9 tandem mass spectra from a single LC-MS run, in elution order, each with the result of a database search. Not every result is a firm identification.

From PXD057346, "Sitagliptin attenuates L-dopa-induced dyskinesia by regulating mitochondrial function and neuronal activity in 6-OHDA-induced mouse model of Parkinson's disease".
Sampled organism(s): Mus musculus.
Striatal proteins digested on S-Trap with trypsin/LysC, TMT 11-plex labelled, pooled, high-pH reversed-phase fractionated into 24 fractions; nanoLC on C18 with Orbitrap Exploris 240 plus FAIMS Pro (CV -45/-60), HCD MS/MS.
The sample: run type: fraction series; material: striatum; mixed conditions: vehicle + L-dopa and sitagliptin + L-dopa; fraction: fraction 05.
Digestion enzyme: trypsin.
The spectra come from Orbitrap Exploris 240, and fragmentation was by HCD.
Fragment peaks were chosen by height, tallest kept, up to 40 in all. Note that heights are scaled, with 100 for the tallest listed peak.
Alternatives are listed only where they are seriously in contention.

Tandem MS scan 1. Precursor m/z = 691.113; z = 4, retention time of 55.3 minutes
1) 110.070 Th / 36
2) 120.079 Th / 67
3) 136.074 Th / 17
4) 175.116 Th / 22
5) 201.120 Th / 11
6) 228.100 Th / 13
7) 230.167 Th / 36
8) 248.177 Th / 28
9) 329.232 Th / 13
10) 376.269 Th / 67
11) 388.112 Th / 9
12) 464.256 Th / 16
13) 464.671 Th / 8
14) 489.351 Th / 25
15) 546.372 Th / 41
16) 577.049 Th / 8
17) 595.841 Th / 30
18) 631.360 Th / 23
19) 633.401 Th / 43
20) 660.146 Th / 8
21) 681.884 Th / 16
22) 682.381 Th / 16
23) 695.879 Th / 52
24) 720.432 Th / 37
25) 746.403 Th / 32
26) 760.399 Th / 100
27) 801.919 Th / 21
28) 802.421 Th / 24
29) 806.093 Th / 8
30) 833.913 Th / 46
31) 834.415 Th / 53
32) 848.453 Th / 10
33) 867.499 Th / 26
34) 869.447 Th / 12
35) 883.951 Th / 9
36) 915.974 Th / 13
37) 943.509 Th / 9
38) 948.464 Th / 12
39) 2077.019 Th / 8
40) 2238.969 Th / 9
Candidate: [TMT6plex]-VH[Carbamidomethyl]GLRNVQAEEM[Oxidation]VEFSSGLK[TMT6plex]
Confidence in the match: 65%
Close rivals: other 35%
Labelled peaks: {"b11++": 760.399, "y1": 376.269, "F immonium": 120.079, "b12++ isotope": 834.415, "b10++": 695.879, "b12++": 833.913, "y4": 633.401, "y3": 546.372, "y5": 720.432, "tag ion": 230.167, "H immonium": 110.070, "b8++": 595.841, "y6": 867.499, "y2": 489.351, "b9++": 631.360, "b10+++": 464.256, "b1": 329.232}

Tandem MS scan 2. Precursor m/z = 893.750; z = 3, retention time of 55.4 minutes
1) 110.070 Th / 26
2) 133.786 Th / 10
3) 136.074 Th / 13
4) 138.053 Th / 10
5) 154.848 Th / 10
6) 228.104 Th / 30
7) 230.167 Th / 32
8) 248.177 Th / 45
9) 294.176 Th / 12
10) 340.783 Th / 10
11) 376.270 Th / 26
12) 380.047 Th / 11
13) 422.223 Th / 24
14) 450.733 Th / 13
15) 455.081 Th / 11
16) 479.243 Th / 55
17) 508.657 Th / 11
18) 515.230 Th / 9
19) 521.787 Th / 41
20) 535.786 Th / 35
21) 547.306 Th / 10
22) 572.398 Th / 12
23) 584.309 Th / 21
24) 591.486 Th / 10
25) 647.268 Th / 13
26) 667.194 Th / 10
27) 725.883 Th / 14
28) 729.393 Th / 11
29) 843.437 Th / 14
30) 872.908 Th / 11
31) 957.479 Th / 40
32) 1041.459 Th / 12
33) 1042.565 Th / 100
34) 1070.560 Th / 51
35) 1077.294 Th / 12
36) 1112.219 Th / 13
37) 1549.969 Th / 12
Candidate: [TMT6plex]-RLNDN[Deamidated]GGLPPVSVDTEESHDSNP
Confidence in the match: 45%
Close rivals: [TMT6plex]-RLN[Deamidated]DNGGLPPVSVDTEESHDSNP 40%
The site of the modification is ambiguous.
Labelled peaks, assuming the first: {"a8": 1042.565, "b7++": 479.243, "b8": 1070.560, "b7": 957.479, "b8++": 535.786, "tag ion": 230.167, "H immonium": 110.070, "b5++": 422.223, "b9++": 584.309, "b5": 843.437, "b12++": 725.883, "b6++": 450.733, "int PPV": 294.176}

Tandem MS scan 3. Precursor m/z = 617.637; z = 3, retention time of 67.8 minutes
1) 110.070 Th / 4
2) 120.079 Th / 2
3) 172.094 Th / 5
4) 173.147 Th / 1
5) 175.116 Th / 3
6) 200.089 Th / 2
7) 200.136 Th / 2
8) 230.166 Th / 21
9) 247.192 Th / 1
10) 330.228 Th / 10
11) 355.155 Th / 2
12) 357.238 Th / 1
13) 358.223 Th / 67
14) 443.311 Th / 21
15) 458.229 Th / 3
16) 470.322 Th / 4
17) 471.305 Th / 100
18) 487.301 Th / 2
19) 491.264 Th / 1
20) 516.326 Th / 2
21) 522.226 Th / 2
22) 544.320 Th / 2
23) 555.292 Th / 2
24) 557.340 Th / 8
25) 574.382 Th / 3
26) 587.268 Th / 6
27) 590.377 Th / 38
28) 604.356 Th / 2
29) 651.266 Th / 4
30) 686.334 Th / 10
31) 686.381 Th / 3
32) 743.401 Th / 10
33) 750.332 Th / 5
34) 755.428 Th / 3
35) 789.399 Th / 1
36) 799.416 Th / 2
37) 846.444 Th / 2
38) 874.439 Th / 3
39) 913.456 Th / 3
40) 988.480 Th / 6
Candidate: [TMT6plex]-VK[Succinyl]EGMNIVEAM[Oxidation]ER
Confidence in the match: 40%
Close rivals: other 60%
Labelled peaks: {"tag ion": 230.166, "y6-CH4SO": 686.334, "b4": 743.401, "b2": 557.340, "y5-CH4SO": 587.268, "b6": 988.480, "y6": 750.332, "y5": 651.266, "y1": 175.116, "b3": 686.381, "b5": 874.439, "y8-CH4SO": 913.456, "y4-CH4SO": 458.229, "y7-CH4SO": 799.416, "y4": 522.226, "a5": 846.444}

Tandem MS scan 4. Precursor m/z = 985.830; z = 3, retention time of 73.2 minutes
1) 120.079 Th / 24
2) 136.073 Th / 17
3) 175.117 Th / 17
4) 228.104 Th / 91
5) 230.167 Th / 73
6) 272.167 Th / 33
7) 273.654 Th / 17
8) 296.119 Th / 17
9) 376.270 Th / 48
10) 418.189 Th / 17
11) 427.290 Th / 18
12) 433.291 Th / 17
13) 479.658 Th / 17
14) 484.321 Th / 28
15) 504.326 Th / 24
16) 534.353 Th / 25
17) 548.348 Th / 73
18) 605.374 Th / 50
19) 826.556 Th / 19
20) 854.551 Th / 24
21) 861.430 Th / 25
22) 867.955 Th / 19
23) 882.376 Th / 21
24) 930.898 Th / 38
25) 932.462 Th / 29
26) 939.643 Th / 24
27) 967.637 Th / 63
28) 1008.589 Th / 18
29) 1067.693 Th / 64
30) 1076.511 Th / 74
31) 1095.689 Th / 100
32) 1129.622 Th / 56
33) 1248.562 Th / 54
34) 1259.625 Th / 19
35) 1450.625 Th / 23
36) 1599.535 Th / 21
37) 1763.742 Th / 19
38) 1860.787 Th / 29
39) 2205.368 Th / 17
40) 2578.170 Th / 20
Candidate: [TMT6plex]-LRELLLQPPSESDGN[Deamidated]GSAGSSLASSPR
Confidence in the match: 90%
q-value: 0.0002
Stretches of unproven order: L1-L5, P9-E11, S12-D13, G14-N15, G16-S17, G19-S25
Labelled peaks: {"b7": 1095.689, "y12": 1076.511, "b7++": 548.348, "tag ion": 230.167, "a7": 1067.693, "b6": 967.637, "y14": 1248.562, "y20++": 930.898, "y2": 272.167, "y20": 1860.787, "y10": 932.462, "b6++": 484.321, "y9": 861.430, "b5": 854.551, "a6": 939.643, "y16": 1450.625, "y19++": 882.376, "a5": 826.556, "y19": 1763.742, "y1": 175.117}

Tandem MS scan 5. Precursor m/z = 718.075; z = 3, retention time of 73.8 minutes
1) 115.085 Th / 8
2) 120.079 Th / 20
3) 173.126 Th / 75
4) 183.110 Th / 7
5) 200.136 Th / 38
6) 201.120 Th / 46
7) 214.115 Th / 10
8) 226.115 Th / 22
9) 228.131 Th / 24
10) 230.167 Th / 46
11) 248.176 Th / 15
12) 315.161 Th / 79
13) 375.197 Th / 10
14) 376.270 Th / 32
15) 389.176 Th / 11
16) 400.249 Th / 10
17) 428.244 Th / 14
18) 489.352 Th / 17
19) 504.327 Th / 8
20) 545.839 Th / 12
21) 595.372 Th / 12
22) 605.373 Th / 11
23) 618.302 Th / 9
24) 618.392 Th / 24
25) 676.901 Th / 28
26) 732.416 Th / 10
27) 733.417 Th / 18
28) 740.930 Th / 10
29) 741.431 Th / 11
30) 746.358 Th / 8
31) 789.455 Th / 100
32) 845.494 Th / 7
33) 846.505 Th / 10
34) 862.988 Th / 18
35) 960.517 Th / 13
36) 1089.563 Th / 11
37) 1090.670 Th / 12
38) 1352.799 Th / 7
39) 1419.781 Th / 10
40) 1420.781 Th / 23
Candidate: TVNLFPQYVK[TMT6plex]DEIK[TMT6plex]
Confidence in the match: 99%
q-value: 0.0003
Stretches of unproven order: T1-V2
Labelled peaks: {"y9++": 789.455, "b3": 315.161, "a2": 173.126, "b2": 201.120, "tag ion": 230.167, "int NL-CO": 200.136, "y1": 376.270, "y7++": 676.901, "y3": 618.392, "int NL": 228.131, "int PQ": 226.115, "F immonium": 120.079, "y4": 733.417, "y10++": 862.988, "y2": 489.352, "b4": 428.244, "int PQYVK[TMT6plex]D": 960.517, "y6++": 595.372, "y5++": 545.839, "y5": 1090.670, "int PQY": 389.176, "y8++ isotope": 741.431, "y8-NH3++": 732.416, "y8++": 740.930, "a4": 400.249, "int NLF": 375.197, "int VN": 214.115, "y7": 1352.799, "int PQYVK[TMT6plex]": 845.494, "b2-H2O": 183.110}

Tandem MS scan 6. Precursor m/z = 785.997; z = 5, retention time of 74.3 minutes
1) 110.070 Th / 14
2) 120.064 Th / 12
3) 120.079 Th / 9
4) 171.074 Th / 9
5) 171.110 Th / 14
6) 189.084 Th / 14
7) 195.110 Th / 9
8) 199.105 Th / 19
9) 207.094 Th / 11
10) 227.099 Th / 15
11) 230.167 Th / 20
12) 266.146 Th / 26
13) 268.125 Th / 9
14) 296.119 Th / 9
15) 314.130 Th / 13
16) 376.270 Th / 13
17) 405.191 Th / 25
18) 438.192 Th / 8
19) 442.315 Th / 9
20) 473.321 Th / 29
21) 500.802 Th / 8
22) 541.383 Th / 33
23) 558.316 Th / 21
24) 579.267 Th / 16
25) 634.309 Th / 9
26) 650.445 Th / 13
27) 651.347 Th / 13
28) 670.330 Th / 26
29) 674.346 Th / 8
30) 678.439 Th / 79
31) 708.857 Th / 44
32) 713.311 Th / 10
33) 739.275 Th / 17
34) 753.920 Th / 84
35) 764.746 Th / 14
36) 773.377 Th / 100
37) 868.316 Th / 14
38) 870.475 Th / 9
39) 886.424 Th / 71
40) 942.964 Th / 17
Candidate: [TMT6plex]-VLVHPPQDGEDEPELVQK[TMT6plex]ETATAPTDPPAPTST as its M+1 isotope
Confidence in the match: 85%
Close rivals: other 15%
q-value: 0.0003
Stretches of unproven order: V1-L2, P5-Q7, G9-E10, P13-E14, V16-D26, P27-A29, P30-T31
Labelled peaks: {"b12++": 773.377, "b4": 678.439, "b14++": 886.424, "b11++": 708.857, "b3": 541.383, "int PPA": 266.146, "y7": 670.330, "y4": 405.191, "b8++": 558.316, "tag ion": 230.167, "int PT": 199.105, "b15++": 942.964, "int PTDPPA": 579.267, "int EP": 227.099, "y2-H2O": 189.084, "int PT-CO": 171.110, "H immonium": 110.070, "a4": 650.445, "b10++": 651.347, "int PTD": 314.130, "y1": 120.064, "y2": 207.094, "b2": 442.315, "int PTD-H2O": 296.119, "int PP": 195.110, "int PPQD": 438.192, "b7++": 500.802}

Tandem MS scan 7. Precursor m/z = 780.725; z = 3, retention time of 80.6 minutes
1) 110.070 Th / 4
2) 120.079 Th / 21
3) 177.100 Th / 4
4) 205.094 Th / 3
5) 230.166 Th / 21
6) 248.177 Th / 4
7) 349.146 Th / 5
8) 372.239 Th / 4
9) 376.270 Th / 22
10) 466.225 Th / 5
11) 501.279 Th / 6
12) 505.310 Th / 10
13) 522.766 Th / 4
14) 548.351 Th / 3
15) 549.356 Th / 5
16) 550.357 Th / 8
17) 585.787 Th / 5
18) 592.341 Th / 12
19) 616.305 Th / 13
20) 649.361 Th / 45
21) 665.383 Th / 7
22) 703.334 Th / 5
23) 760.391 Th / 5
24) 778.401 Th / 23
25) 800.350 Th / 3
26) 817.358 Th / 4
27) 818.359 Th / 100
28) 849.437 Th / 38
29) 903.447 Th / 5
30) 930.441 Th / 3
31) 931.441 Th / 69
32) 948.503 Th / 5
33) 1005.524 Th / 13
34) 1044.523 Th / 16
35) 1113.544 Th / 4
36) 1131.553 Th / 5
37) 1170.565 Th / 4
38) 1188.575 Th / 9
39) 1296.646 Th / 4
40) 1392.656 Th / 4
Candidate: [TMT6plex]-AAEDSN[Deamidated]LISGFGVAEGSEK[TMT6plex]
Confidence in the match: 99%
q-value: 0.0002
Stretches of unproven order: A1-A2
Labelled peaks: {"b6": 818.359, "b7": 931.441, "y4": 649.361, "y6": 849.437, "y5": 778.401, "y1": 376.270, "F immonium": 120.079, "tag ion": 230.166, "b8": 1044.523, "b4": 616.305, "y8": 1005.524, "y3": 592.341, "y2": 505.310, "b10": 1188.575, "b3": 501.279, "y5-H2O": 760.391, "a7": 903.447, "y7": 948.503, "b9": 1131.553, "b5": 703.334, "int SGFG": 349.146, "b12": 1392.656, "b10-H2O": 1170.565, "b2": 372.239, "b9-H2O": 1113.544, "y11": 1296.646, "int GF-CO": 177.100, "int GF": 205.094, "b6-H2O": 800.350}

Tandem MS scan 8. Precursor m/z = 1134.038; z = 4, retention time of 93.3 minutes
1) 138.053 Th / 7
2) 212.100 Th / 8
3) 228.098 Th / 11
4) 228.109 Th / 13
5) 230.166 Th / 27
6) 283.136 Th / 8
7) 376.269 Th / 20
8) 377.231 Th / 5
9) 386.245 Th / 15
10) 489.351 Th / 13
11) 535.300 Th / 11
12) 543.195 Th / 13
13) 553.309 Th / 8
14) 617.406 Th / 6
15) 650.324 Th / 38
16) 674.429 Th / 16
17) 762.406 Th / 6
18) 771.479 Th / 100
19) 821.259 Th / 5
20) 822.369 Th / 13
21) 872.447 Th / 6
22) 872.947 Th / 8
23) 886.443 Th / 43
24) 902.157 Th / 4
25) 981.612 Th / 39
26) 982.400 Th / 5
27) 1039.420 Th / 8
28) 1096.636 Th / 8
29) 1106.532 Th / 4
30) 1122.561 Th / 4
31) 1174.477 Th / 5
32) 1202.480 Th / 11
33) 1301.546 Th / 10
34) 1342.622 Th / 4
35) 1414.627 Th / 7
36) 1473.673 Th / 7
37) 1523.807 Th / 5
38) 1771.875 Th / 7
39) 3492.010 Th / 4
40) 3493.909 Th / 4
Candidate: [TMT6plex]-FSAN[Deamidated]GDC[Carbamidomethyl]GYVLK[TMT6plex]PQC[Carbamidomethyl]M[Oxidation]C[Carbamidomethyl]QGVFNPNSEDPLPGQLK[TMT6plex] as its M+1 isotope
Confidence in the match: 60%
Close rivals: [TMT6plex]-FSAN[Deamidated]GDC[Carbamidomethyl]GYVLK[TMT6plex]PQC[Carbamidomethyl]M[Oxidation]C[Carbamidomethyl]QGVFN[Deamidated]PNSEDPLPGQLK[TMT6plex] 20%; other 20%
Labelled peaks, assuming the first: {"y5": 771.479, "b12++": 886.443, "y7": 981.612, "b4": 650.324, "tag ion": 230.166, "y1": 376.269, "y4": 674.429, "y5++": 386.245, "y2": 489.351, "b6": 822.369, "int PNSED": 543.195, "b3": 535.300, "b9": 1202.480, "b10": 1301.546, "b8": 1039.420, "int PGQ": 283.136, "int NP": 212.100, "y8": 1096.636, "b12": 1771.875, "b11": 1414.627, "y3": 617.406, "y12++": 762.406, "y12": 1523.807, "int PQC[Carbamidomethyl]M[Oxidation]C[Carbamidomethyl]Q": 821.259, "b1": 377.231, "a9": 1174.477, "b7": 982.400, "y18-NH3++": 1106.532}

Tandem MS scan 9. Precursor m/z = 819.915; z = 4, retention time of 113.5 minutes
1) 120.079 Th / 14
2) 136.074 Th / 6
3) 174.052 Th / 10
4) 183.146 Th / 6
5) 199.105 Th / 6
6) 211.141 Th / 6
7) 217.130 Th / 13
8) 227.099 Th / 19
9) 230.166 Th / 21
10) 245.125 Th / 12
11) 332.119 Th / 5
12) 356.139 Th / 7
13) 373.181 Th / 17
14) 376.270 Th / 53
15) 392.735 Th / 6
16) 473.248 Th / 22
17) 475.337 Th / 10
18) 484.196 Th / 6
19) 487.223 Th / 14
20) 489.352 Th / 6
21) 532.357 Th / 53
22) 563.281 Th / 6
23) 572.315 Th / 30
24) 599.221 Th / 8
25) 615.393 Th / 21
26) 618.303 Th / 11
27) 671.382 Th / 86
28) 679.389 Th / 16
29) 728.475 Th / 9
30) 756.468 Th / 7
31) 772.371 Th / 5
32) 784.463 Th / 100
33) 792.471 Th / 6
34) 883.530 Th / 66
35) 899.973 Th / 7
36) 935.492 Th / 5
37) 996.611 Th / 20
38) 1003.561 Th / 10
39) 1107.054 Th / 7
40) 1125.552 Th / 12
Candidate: [TMT6plex]-AGDVVLVIPFQNPEEQDEGW[Dioxidation]LM[Oxidation]GVK[TMT6plex]
Confidence in the match: 30%
Close rivals: other 70%
Labelled peaks: {"b6": 784.463, "b5": 671.382, "b7": 883.530, "y1": 376.270, "y3": 532.357, "b4": 572.315, "b3": 473.248, "tag ion": 230.166, "y4-CH4SO": 615.393, "b8": 996.611, "int PE": 227.099, "int PFQ": 373.181, "y4": 679.389, "int PFQN": 487.223, "F immonium": 120.079, "int PF-CO": 217.130, "int PF": 245.125, "y2": 475.337, "y7-CH4SO": 1003.561, "y5-CH4SO": 728.475, "int PEEQD": 599.221, "a6": 756.468, "int PEE": 356.139, "int IP": 211.141, "int PE-CO": 199.105, "int PEEQ": 484.196, "y5": 792.471, "int IP-CO": 183.146}